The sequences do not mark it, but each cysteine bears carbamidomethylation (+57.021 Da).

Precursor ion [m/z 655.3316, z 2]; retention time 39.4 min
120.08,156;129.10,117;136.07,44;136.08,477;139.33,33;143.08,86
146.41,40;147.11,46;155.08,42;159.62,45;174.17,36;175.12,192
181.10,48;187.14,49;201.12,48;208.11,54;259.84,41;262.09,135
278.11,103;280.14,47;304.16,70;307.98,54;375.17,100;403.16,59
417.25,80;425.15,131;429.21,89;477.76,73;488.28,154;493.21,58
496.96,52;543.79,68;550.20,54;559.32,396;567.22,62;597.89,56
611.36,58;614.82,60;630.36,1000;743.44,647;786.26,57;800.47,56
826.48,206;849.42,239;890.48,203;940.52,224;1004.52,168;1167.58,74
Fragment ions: y1 = 175.12, y2 = 304.16, y3 = 417.25, y4 = 488.28, y5 = 559.32, y6 = 630.36, y7 = 743.44, y8 = 890.48, y9 = 1004.52, y10 = 1167.58, b2 = 143.08, b5 = 567.22, y8-64 = 826.48, y9-64 = 940.52, b4-17 = 403.16, b5-17 = 550.20, internal NM(ox) = 262.09, internal YN = 278.11, internal NM(ox)I = 375.17, internal YNM(ox) = 425.15, imm Y = 136.08
Interpretation: AAYNM(ox)IAAALER
Confidence in the match: 99%
Lower-ranked matches: -
Monoisotopic mass: 1308.6496 Da
Precursor error: -0.7 ppm
Explained intensity: 72%
Cleavages seen: 10 of 11
From protein: Cysteine synthase (cysM, A5FGY3)
Position in protein: 46-57
Organism: Flavobacterium johnsoniae
Neutral mass: 1308.649 Da
Residues whose order the peaks leave open: none

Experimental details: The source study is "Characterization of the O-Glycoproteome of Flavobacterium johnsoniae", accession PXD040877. Sample source (organism): Flavobacterium johnsoniae UW101. Sample details: strain: UW101; extract: SDS-PAGE gel bands, trypsin digest. Protein cleavage by trypsin. The peptides were measured on Orbitrap Fusion Lumos.